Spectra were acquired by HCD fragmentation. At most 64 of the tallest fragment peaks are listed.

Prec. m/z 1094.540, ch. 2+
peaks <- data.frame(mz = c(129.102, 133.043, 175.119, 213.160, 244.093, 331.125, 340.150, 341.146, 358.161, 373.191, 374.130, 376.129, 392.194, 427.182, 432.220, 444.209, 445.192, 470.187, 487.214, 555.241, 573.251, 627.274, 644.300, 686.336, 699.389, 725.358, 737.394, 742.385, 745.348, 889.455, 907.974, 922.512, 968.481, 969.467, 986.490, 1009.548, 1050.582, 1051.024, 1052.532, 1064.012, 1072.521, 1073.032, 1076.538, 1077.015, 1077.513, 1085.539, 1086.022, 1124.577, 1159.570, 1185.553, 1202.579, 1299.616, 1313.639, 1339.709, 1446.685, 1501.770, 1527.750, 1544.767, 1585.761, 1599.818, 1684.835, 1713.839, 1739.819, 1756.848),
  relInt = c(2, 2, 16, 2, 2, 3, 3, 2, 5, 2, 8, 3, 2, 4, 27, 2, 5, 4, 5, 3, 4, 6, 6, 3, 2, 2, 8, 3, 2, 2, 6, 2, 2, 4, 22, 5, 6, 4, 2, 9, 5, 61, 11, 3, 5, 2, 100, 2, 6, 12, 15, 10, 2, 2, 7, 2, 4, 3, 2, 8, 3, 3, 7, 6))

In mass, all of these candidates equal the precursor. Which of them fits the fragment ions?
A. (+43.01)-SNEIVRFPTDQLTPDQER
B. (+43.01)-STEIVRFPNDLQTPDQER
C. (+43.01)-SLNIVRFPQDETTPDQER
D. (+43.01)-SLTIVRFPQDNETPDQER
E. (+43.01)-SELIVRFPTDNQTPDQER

(+43.01)-SNEIVRFPTDQLTPDQER (A).

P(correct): 99%
Explained peaks: parent-NH3++ = 1086.02 | y3 = 432.22 | y1 = 175.12 | b10 = 1202.58 | b10-NH3 = 1185.55 | y11 = 1299.62 | b3 = 374.13 | b15-NH3 = 1739.82 | y12 = 1446.69 | b15 = 1756.85 | y5 = 644.30 | y15++ = 907.97 | y5-NH3 = 627.27 | b4 = 487.21 | b4-NH3 = 470.19 | b13-NH3 = 1527.75 | b6 = 742.39 | y14-NH3 = 1684.84 | b13 = 1544.77 | b6-NH3 = 725.36 | int. IV = 213.16 | parent-H2O++ = 1085.54 | y13-NH3 = 1585.76 | b7 = 889.46 | int. NE = 244.09 | y6 = 745.35 | int. PDQ = 341.15